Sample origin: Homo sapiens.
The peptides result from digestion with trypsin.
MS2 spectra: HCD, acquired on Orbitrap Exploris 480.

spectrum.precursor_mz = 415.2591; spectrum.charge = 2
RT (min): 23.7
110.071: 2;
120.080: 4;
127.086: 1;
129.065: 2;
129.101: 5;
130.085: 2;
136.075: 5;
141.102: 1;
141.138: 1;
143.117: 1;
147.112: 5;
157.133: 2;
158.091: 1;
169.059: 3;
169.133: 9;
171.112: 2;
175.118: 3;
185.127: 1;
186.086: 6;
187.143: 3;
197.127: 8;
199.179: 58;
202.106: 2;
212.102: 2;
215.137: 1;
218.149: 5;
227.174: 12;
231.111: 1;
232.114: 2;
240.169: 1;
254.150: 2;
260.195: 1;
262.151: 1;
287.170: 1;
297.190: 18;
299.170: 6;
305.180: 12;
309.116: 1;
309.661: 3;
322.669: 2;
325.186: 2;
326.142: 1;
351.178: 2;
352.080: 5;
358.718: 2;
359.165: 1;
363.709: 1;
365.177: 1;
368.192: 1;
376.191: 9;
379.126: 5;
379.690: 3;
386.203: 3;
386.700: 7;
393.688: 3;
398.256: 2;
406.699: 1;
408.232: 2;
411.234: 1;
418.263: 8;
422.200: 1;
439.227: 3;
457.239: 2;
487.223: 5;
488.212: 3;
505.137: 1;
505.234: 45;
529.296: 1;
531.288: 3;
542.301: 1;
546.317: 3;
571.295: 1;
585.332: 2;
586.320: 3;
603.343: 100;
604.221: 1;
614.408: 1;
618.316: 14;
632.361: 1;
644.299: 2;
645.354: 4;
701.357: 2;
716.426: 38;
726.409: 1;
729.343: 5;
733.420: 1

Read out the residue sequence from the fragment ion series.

Neutral precursor mass: 828.504 Da, from m/z 415.2591 at charge 2+.

Reading from the C-terminal end, the y series starts at water plus a proton (19.018):
y1 147.112: +128.094 = K
y2 218.149: +71.037 = A
y3 305.180: +87.031 = S
y4 418.263: +113.083 = L/I
y5 546.317: +128.054 = Q
y6 603.343: +57.026 = G
y7 716.426: +113.083 = L/I
From the final y ion to the full peptide (MH+): 113.08 = L/I

Spectrum assigned to LLGQLSAK (calc. 828.507 Da). Caveat: nothing in these steps tells L from I.

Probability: 99%
What each peak is:
129.101: y1-H2O
130.085: y1-NH3
143.117: internal LG-CO
147.112: y1
158.091: internal GQ-CO
171.112: internal LG
186.086: internal GQ
199.179: a2
218.149: y2
227.174: b2
287.170: y3-H2O
299.170: internal LGQ
305.180: y3
358.718: y7²⁺
386.203: internal GQLS
418.263: y4
529.296: y5-NH3
546.317: y5
585.332: y6-H2O
586.320: y6-NH3
603.343: y6
716.426: y7